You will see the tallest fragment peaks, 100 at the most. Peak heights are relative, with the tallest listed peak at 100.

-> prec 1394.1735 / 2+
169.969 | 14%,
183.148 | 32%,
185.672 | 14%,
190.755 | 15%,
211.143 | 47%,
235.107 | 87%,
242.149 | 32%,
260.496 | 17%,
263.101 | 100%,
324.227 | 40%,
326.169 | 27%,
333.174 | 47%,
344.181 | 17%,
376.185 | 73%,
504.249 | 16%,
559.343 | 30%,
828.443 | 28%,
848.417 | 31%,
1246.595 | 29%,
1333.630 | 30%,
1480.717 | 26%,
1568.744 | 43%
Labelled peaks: 333.174 (y(3) +GEK); 559.343 (y(5) +LI); 848.417 (y(7) +C(+57.02)E); 1246.595 (y(11)); 1333.630 (y(12) +S); 1480.717 (y(13) +F); 263.101 (b(2) +DF); 376.185 (b(3) +L); 504.249 (b(4) +Q); 235.107 (a(2)); 183.148 (internal PI-CO); 211.143 (internal PI); 242.149 (internal LQ); 324.227 (internal PII); 326.169 (internal IET-H2O); 344.181 (internal IET)
Putative peptide: DFLQPIIETYSFSGNNLC(+57.02)ELIGEK, high
Modified residues: carbamidomethylation on C18 | Chemical formula: C125H191N29O41S | Share of listed intensity explained: 84% | Protein: Uncharacterized protein (Fjoh_0510, A5FMM8) | Residues: 533-556 | Protein's organism: Flavobacterium johnsoniae | Precursor neutral mass: 2786.332 Da

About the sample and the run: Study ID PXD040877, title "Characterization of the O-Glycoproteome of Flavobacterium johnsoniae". Taxon: Flavobacterium johnsoniae UW101. Sample details: strain: UW101; material: soluble fraction; extract: SDS-PAGE gel bands, trypsin digest. Cleavage enzyme: trypsin. Run on Orbitrap Fusion Lumos.